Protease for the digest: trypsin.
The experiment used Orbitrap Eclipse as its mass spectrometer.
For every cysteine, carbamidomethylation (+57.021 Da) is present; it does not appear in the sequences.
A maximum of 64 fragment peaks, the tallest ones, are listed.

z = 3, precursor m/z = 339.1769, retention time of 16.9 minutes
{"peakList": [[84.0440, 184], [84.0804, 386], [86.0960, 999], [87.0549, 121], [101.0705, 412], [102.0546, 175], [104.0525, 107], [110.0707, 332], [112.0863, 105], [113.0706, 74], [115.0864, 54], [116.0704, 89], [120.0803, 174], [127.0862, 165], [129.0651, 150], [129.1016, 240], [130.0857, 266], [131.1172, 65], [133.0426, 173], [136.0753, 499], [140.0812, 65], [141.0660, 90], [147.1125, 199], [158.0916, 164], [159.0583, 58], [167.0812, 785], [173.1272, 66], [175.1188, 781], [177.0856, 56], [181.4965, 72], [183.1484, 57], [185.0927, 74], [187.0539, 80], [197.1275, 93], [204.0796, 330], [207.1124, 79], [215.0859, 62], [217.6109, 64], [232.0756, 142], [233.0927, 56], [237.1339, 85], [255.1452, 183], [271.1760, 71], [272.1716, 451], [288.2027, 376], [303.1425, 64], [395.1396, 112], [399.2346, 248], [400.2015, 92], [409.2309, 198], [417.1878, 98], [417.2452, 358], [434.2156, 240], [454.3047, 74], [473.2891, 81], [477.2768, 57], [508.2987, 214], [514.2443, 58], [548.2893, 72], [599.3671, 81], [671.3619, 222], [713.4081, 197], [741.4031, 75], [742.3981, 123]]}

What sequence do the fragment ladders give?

Since the precursor at m/z 339.1769 has charge 3+, its neutral mass is 1014.509 Da.

y ions, from the C-terminus, starting at water plus a proton (19.018):
y1 175.1188: +156.1010 = R
y2 272.1716: +97.0528 = P
y3 409.2309: +137.0593 = H
y4 508.2987: +99.0678 = V
y5 671.3619: +163.0632 = Y
y6 742.3981: +71.0362 = A
From the final y ion to the full peptide (MH+): 273.12 = possibly C(+57.02) + L/I, or S + W (order not shown)

That gives <273.12>AYVHPR; these steps do not settle the rest.

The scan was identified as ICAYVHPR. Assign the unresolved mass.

IC(+57.02) weighs 273.115, for the gap of 273.12.
Whole peptide: calculated 1014.507 Da, measured 1014.509.

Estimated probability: 0.99
Explained peaks: imm L/I = 86.0960; imm H = 110.0707; imm R-NH3 = 112.0863; imm C(cam) = 133.0426; imm Y = 136.0753; y1-NH3 = 158.0916; y1 = 175.1188; y2-NH3 = 255.1452; y2 = 272.1716; int(CAY) = 395.1396; y3 = 409.2309; y4 = 508.2987; y5 = 671.3619; y6 = 742.3981